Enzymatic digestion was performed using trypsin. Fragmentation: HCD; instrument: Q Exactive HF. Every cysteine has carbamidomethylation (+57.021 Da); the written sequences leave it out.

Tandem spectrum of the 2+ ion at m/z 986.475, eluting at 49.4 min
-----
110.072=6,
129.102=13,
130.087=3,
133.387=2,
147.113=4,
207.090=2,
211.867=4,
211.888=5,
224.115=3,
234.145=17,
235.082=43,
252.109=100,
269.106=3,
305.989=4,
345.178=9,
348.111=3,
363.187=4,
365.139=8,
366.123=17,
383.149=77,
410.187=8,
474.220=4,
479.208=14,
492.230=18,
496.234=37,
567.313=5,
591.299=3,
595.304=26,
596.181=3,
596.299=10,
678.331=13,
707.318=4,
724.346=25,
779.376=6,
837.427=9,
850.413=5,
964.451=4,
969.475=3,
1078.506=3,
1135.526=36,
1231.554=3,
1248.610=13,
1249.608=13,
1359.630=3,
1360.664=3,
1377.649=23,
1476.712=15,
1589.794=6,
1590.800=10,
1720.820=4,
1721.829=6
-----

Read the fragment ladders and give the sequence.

A precursor at m/z 986.475 with charge 2+ means a neutral mass of 1970.935 Da.

Reading the y ions from the C-terminus, with water plus a proton (19.018) as the start:
y1 147.113: +128.095 = K
y2 234.145: +87.032 = S
y3 363.187: +129.042 = E
y4 492.230: +129.043 = E
y5 591.299: +99.069 = V
y6 678.331: +87.032 = S
y7 779.376: +101.045 = T
y8 850.413: +71.037 = A
y9 964.451: +114.038 = N
y10 1078.506: +114.055 = N
y11 1135.526: +57.020 = G
y12 1248.610: +113.084 = L/I
y13 1377.649: +129.039 = E
y14 1476.712: +99.063 = V
y15 1589.794: +113.082 = L/I
Last y ion to whole peptide (MH+): 382.15 = a gap (residues unknown)

Starting from a proton (1.007), the b series reads from the N-terminus:
b2 252.109: +251.102 = a gap that fits H + N (order open)
b3 383.149: +131.040 = M
b4 496.234: +113.085 = L/I
b5 595.304: +99.070 = V
b6 724.346: +129.042 = E
b7 837.427: +113.081 = L/I

Reading, N- to C-terminus: (251.102 Da)MLVELGNNATSVEESK (unresolved stretches are given as masses). Read L as L or I.

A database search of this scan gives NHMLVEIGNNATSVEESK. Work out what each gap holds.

- NH: calculated 251.102, observed 251.102
Peptide mass: 1970.937 Da (calculated).

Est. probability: 99%
Peak labels: {"110.07": "imm H", "129.10": "y1-H2O", "130.09": "y1-NH3", "147.11": "y1", "224.12": "a2", "234.15": "y2", "235.08": "b2-NH3", "252.11": "b2", "269.11": "int(HM)", "345.18": "y3-H2O", "363.19": "y3", "365.14": "b3-H2O", "366.12": "b3-NH3", "383.15": "b3", "474.22": "y4-H2O", "479.21": "b4-NH3", "492.23": "y4", "496.23": "b4", "591.30": "y5", "595.30": "b5", "678.33": "y6", "707.32": "b6-NH3", "724.35": "b6", "779.38": "y7", "837.43": "b7", "850.41": "y8", "964.45": "y9", "1078.51": "y10", "1135.53": "y11", "1248.61": "y12", "1249.61": "y12 isotope", "1359.63": "y13-H2O", "1377.65": "y13", "1476.71": "y14", "1589.79": "y15", "1590.80": "y15 isotope"}